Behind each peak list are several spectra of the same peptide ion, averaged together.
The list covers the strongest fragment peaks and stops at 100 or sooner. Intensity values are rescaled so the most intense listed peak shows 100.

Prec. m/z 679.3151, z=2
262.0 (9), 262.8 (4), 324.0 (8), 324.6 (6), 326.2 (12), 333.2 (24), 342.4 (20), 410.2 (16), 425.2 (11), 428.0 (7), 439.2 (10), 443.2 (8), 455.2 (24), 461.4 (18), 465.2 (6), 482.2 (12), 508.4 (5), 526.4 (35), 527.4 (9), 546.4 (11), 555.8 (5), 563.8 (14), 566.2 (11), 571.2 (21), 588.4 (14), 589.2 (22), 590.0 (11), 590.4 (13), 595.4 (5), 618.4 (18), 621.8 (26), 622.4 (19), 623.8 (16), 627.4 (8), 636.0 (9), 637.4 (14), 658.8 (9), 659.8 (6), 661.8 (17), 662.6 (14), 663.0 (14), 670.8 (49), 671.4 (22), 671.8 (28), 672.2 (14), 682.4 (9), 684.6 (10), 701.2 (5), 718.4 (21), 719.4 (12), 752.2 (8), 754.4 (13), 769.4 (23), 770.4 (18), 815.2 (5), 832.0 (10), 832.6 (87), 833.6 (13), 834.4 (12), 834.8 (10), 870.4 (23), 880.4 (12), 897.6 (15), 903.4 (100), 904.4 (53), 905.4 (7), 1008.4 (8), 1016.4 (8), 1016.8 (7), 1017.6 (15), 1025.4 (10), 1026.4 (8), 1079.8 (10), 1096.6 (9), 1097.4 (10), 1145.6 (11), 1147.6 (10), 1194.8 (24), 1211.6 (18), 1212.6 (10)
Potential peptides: {"DPELANEQQADK": "99%"}
PTMs: none
Elemental formula: C55H88N16O24
Theoretical neutral mass: 1356.6157 Da
Explained intensity: 49%
Order not fixed by the main ion series: D1-P2
Fragment annotation: y2 262.0, b3-H2O 324.0, y3 333.2, b4 455.2, y4 461.4, b5-H2O 508.4, b5 526.4, b5+i 527.4, y5 589.2, precursor-H2O^2 670.8, y6 718.4, y6+i 719.4, b7-NH3 752.2, b7 769.4, y7 832.6, y7+i 833.6, b8-NH3 880.4, b8 897.6, y8 903.4, y8+i 904.4, b9-NH3 1008.4, y9 1016.4, b9 1025.4, b9+i 1026.4, b10 1096.6, y10 1145.6, b11 1211.6, b11+i 1212.6

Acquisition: Taxon: Danio rerio. MS/MS fragmentation: CID. Expect fragment mass errors of up to 0.5 m/z.